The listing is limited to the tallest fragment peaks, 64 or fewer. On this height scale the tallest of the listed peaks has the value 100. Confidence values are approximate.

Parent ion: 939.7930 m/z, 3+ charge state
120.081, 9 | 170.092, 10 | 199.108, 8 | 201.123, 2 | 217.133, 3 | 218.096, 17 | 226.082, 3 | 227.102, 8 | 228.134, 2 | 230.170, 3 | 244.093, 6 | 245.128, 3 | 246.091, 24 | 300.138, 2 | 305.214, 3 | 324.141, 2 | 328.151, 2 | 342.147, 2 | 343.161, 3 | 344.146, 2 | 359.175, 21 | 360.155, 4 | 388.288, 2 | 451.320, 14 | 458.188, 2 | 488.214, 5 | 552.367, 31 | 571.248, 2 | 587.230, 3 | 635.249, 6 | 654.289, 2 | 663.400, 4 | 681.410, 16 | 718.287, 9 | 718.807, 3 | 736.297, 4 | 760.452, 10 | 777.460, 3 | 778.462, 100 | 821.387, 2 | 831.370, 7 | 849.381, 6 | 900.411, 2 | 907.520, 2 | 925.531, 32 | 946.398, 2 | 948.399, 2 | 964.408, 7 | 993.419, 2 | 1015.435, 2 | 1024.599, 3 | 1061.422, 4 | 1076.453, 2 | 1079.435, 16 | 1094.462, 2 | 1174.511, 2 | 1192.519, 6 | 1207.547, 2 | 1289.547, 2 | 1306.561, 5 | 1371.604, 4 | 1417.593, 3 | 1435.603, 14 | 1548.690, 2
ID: NMIPFDQM(ox)TIDDLNEVFPETK(tmtpro), 0.90; or NMIP(ox)FDQMTIDDLNEVFPETK(tmtpro), 0.05
The fragments leave the site open.
Modifications: oxidation on M8 and a TMTpro tag on K21; Elemental formula: C118[13C]7H194N26[15N]2O41S2; Theoretical neutral mass: 2816.3573 Da; Error: -0.1 ppm; Backbone bonds with an ion: 11 of 20; Order not fixed by the main ion series: N1-M2, P4-M8, D11-E15
What each peak is, assuming the first: 778.462 is y4+; 925.531 is y5+; 552.367 is y2+; 246.091 is b2+; 359.175 is b3+; 218.096 is a2+; 681.410 is y3+; 451.320 is y1+; 760.452 is y4-H2O+; 120.081 is immonium F; 227.102 is PE internal; 199.108 is PE-CO internal; 244.093 is DQ internal; 635.249 is PFDQM(ox) internal; 488.214 is PFDQ internal; 663.400 is y3-H2O+; 360.155 is PFD internal; 736.297 is PFDQM(ox)T internal; 217.133 is PF-CO internal; 1024.599 is y6+; 305.214 is cleaved tag; 245.128 is PF internal; 343.161 is DLN internal; 342.147 is b3-NH3+; 328.151 is PET internal; 1094.462 is b9+; 1207.547 is b10+; 993.419 is b8+; 1076.453 is b9-H2O+; 458.188 is DDLN internal; 907.520 is y5-H2O+; 344.146 is IDD internal; 228.134 is LN internal

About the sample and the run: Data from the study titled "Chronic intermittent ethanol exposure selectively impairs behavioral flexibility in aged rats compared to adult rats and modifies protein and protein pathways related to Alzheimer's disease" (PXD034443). Origin (species): Rattus norvegicus. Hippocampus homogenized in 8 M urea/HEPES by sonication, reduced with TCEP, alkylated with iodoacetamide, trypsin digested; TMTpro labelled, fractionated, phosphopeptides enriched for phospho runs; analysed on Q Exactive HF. Recorded for this sample: material: hippocampus; time: young adult (8 weeks old at start); tmt mix: ethanol gavage and water gavage rats; fraction: 15. Enzyme: trypsin. Data were collected on Q Exactive HF.